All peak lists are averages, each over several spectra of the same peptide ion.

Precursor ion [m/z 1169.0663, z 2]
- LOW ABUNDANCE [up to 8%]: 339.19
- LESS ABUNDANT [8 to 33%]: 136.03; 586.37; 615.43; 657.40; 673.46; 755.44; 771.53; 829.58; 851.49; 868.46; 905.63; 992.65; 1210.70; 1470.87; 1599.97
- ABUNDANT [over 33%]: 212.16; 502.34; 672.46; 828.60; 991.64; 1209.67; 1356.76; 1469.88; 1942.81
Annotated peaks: y4 502.34, y5 +I 615.43, y6 +G 672.46, y7 +V 771.53, y8 +G 828.60, y9 +Y 991.64, y11 +SM 1209.67, y12 +F 1356.76, y13 +I 1469.88, b8 868.46, b8-NH3 851.49, imm. Y 136.03, y6 iso1 673.46, y8 iso1 829.58, y9 iso1 992.65, y11 iso1 1210.70, y13 iso1 1470.87
Rank 1: LPNAPDMEIFSMYGVGIPTER (probable, 90%)
Monoisotopic mass: 2336.1181 Da; Share of listed intensity explained: 79%; Bonds covered: 9 of 20

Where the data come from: Sample from Zea mays. Which fragmentation method? HCD. Fragment masses are of low resolution, good to about 0.5 m/z.